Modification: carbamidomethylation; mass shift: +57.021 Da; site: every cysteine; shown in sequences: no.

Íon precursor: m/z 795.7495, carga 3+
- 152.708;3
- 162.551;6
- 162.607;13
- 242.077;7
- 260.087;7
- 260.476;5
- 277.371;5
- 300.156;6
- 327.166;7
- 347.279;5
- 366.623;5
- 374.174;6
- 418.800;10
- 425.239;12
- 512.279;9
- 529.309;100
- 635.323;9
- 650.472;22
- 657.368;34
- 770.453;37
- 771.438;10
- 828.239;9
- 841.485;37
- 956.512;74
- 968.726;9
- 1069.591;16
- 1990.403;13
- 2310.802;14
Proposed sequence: DGSISTSMPVLDLIDAIQPGSIR (probable, 90%)
Formula: C102H173N27O36S
Theoretical neutral mass: 2384.2257 Da
Error: +0.4 ppm
Intensity explained: 69%
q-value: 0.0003
Neutral mass: 2384.227 Da
Fragment annotation: {"y5": 529.309, "y6": 657.368, "y7": 770.453, "y8": 841.485, "y9": 956.512, "y10": 1069.591, "b3": 260.087, "y5-NH3": 512.279, "b3-H2O": 242.077, "internal IDA": 300.156, "internal PVLD": 425.239}

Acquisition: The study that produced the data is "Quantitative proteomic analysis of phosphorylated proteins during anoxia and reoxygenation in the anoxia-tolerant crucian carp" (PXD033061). Sample organism: Carassius carassius. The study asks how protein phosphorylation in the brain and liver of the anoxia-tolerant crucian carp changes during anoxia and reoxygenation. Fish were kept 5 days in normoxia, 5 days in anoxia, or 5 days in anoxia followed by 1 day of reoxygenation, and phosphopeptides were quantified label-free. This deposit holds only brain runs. Proteolysis: trypsin. MS instrument: Q Exactive.